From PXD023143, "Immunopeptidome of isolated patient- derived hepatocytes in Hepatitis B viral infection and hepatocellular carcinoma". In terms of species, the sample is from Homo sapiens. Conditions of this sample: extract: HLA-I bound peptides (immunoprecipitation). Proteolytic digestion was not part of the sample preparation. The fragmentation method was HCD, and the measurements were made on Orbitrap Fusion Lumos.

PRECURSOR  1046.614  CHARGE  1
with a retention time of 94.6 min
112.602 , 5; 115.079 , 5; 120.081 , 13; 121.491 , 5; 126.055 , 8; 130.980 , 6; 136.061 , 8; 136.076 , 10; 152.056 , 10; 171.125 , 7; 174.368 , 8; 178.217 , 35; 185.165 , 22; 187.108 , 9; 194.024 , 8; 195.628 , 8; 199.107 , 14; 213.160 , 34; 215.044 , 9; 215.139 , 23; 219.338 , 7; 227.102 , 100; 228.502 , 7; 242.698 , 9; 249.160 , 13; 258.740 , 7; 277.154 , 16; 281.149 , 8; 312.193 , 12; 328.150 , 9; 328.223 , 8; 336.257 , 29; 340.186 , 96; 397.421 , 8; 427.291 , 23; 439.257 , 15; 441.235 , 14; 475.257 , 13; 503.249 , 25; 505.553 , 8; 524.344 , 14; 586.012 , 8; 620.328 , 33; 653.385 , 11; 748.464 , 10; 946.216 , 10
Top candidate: VLLTPEIYV (high, 99%)
Mods: none; Taxon: Homo sapiens; Order not shown by the fragments: V1-L2, L3-T4, Y8-V9
Matched peaks:
136.076,imm(Y)
185.165,a_2
213.160,b_2
281.149,y_2
312.193,int LTP
328.150,int TPE
328.223,int LLT
340.186,int PEI
427.291,b_4
441.235,int LTPE
503.249,int PEIY
524.344,b_5
620.328,y_5
653.385,b_6
748.464,b_7-H2O